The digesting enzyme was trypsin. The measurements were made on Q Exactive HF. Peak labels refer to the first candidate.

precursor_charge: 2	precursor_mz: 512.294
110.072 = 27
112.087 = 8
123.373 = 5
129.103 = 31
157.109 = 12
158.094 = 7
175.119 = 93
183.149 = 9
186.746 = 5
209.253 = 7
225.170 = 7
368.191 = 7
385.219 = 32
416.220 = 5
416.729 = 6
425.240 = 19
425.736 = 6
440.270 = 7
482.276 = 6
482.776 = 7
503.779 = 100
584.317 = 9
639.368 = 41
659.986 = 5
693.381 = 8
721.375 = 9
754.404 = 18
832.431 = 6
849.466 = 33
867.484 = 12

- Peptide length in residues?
  Its length is 8 residues.

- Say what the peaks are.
  110.072 is immonium H, 112.087 is immonium R-NH3, 157.109 is y1-H2O, 158.094 is y1-NH3, 175.119 is y1, 368.191 is b3-NH3, 385.219 is b3, 416.729 is b7-NH3++, 425.240 is b7++, 425.736 is y7-NH3++, 440.270 is y3, 503.779 is p-NH3++, 584.317 is b5, 639.368 is y5, 693.381 is a6, 721.375 is b6, 754.404 is y6, 832.431 is b7-NH3, 849.466 is b7, 867.484 is y7

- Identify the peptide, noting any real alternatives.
  RIDAQHKR
ID confidence: 0.99
Also possible: none close

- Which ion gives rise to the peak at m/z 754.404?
  Peak at m/z 754.404, assigned y6: the last 6 residues (DAQHKR), charge 1+.

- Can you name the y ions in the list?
  y1, y3, y5, y6 and y7.